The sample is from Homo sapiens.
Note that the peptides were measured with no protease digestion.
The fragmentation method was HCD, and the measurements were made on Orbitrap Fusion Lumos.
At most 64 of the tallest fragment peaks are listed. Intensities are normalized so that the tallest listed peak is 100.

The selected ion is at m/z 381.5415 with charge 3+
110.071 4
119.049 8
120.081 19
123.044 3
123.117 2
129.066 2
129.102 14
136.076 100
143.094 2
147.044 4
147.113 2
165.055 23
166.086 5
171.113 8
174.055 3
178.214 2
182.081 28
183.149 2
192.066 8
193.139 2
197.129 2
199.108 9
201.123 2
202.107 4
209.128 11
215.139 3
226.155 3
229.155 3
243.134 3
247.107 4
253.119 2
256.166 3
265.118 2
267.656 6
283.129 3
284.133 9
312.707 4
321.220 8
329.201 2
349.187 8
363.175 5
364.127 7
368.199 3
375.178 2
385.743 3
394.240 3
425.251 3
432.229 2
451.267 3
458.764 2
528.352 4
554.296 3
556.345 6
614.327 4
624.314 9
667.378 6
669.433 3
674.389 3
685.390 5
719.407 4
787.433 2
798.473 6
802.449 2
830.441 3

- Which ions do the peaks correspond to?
  182.081 is y1; 556.345 is b5; 669.433 is b6; 798.473 is b7; 425.251 is b4-18; 528.352 is a5; 136.076 is imm(Y)

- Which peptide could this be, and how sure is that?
  1) KGKEIIEYY, probability 99%